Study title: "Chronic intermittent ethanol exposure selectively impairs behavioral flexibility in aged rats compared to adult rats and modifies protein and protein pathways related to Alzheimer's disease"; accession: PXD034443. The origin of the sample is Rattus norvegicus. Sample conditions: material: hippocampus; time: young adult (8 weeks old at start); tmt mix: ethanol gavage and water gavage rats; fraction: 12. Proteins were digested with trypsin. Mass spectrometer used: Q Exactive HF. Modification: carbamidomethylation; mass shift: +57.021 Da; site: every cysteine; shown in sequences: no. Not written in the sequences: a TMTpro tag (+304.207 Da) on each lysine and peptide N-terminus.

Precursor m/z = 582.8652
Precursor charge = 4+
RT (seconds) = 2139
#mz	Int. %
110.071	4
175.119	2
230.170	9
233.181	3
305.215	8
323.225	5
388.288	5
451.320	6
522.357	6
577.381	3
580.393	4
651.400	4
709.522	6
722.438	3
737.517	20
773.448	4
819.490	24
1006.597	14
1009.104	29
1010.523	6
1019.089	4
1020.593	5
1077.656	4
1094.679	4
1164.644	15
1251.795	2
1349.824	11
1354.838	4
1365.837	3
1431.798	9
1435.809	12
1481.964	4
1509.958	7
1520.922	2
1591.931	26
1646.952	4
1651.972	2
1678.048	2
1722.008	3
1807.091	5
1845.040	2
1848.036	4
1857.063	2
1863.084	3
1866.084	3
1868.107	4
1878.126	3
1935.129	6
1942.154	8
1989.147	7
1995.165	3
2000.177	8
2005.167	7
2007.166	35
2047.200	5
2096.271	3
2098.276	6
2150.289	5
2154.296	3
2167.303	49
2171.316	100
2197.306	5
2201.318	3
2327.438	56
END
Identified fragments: 305.215 cleaved tag, 451.320 y1, 522.357 y2, 651.400 y3, 709.522 a1, 722.438 y4, 737.517 b1, 819.490 y5, 1077.656 b4, 1251.795 y6, 1365.837 y7, 1481.964 a5, 1509.958 b5, 1591.931 y9, 1678.048 b7, 1807.091 b8, 1878.126 b9
Putative peptide: KPENKPAEAK
Confidence: 0.99
Modifications: only the fixed ones
Monoisotopic mass: 2327.4319 Da
Share of listed intensity explained: 21%
Cleavages seen: 8 of 9
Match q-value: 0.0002
From protein: Gamma-aminobutyric acid receptor subunit alpha-2 (Gabra2, P23576)
Position in protein: 399-408
Protein's organism: Rattus norvegicus
Stretches of unproven order: P2-E3